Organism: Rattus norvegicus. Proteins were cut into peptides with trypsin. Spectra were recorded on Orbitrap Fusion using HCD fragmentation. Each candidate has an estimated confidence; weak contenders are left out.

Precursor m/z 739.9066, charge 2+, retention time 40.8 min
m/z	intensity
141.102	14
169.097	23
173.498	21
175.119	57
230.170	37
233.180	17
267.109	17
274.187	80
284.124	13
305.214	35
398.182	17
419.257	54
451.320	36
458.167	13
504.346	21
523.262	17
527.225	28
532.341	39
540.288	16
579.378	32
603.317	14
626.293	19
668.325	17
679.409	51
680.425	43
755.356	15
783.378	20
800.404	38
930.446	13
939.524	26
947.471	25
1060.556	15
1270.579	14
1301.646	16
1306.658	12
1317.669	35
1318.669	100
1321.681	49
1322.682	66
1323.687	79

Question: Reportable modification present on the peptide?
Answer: Yes, it carries a TMTpro tag on the N-terminus.

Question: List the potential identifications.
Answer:
1) [+304.2071]-NIFPYHEVR (almost certain, 99%)

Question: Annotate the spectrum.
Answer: y2 = 274.187; y1 = 175.119; b1 = 419.257; b3 = 679.409; b2 = 532.341; y6 = 800.404; intact tag = 305.214; int PYHE = 527.225; b5 = 939.524; y7 = 947.471; a2 = 504.346; y6-NH3 = 783.378; int PYHEV = 626.293; y4-NH3 = 523.262; int PYH = 398.182; y4 = 540.288; y8 = 1060.556; b7 2+ = 603.317; y7-NH3 = 930.446

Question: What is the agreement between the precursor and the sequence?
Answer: The calculated m/z equals 739.9074; accordingly, the error equals -1.1 ppm.

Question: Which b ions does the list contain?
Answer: b1, b2, b3, b5 and b7.

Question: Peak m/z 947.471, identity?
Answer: You are looking at y7 at m/z 947.471, which corresponds to the last 7 residues (FPYHEVR), charge 1+.

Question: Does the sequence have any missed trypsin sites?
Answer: No missed sites.